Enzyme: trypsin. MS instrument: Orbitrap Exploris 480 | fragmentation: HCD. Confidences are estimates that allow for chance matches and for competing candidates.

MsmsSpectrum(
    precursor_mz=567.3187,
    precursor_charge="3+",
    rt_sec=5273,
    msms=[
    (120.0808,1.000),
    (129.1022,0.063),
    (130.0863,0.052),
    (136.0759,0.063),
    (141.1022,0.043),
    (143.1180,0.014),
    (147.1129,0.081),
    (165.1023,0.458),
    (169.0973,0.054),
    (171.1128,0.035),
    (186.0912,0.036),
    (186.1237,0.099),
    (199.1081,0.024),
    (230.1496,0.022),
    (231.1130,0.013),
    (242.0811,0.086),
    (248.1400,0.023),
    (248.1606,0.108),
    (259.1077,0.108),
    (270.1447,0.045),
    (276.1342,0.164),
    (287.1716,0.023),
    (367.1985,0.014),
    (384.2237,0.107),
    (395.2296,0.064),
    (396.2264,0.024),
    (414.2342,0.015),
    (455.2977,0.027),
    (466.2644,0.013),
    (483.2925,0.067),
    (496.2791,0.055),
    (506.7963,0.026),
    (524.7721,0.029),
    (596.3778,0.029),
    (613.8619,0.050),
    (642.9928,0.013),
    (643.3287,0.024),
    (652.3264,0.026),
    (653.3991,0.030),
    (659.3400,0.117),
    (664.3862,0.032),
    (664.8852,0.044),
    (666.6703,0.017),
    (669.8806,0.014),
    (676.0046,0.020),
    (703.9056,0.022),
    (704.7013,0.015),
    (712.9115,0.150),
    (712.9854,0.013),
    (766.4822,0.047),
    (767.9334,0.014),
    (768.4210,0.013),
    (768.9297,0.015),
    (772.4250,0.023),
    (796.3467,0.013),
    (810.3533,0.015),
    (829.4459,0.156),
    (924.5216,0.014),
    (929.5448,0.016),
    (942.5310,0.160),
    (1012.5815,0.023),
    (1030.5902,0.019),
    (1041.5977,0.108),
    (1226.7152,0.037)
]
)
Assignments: 120.0808 [F immonium], 129.1022 [y1-18], 130.0863 [y1-17], 136.0759 [Y immonium], 143.1180 [internal-LG-28], 147.1129 [y1], 171.1128 [internal-LG], 199.1081 [internal-PT], 230.1496 [y2-18], 248.1400 [a2], 248.1606 [y2], 259.1077 [b2-17], 276.1342 [b2], 287.1716 [internal-TK(+57.02)], 384.2237 [internal-PTK(+57.02)], 395.2296 [y3], 455.2977 [internal-K(+57.02)VLG], 483.2925 [internal-PTK(+57.02)V], 496.2791 [y4], 596.3778 [internal-PTK(+57.02)VL], 613.8619 [y10^2], 653.3991 [internal-PTK(+57.02)VLG], 664.3862 [y11^2], 664.8852 [y11^2 iso1], 703.9056 [y12-18^2], 712.9115 [y12^2], 767.9334 [y13-18^2], 768.4210 [b13-18^2], 768.9297 [b13-18^2 iso1], 772.4250 [y6], 829.4459 [y7], 924.5216 [y8-18], 942.5310 [y8], 1226.7152 [y10]
Candidate sequences:
1. FQPTK(+57.02)VLGIYTFTK (75%)